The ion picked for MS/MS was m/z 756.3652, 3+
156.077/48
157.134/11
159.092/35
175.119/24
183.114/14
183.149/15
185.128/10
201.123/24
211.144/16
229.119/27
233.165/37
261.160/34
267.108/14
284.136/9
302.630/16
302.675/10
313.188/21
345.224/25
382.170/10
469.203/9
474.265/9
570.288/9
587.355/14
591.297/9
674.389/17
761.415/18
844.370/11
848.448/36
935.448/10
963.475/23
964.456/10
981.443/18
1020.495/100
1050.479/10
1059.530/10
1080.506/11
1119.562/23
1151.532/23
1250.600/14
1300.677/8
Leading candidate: IAQFMSPGSGTAVGDSSSLEGIR [fairly high, 90%]
Modified residues: none | Molecular formula: C95H155N27O35S | Calculated mass: 2266.0900 Da | Precursor mass error: -7.1 ppm | Explained intensity: 48% | Backbone bonds with an ion: 13 of 22 | From protein: ethanolamine-phosphate cytidylyltransferase (EmuJ_000163700, A0A087VZN5) | Protein's organism: Echinococcus multilocularis | Measured neutral mass: 2266.074 Da | Residues the ladder does not order: I1-A2, F4-M5, S6-A12, G21-I22
Identified fragments: 1020.495: y10, 848.448: y8, 345.224: y3, 201.123: int SL, 175.119: y1, 963.475: y9, 1119.562: y11, 313.188: b3, 761.415: y7, 674.389: y6, 183.114: int SL-H2O, 587.355: y5, 157.134: a2, 185.128: b2, 474.265: y4, 591.297: b5

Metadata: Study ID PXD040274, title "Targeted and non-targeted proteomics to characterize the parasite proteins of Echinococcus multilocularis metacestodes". The sample under study is from Echinococcus multilocularis. Recorded for this sample: material: metacestode vesicle tissue; method: nanoLC C18, Q Exactive, data-dependent label-free. The peptides come from proteins digested with trypsin. Peptide fragmentation: HCD.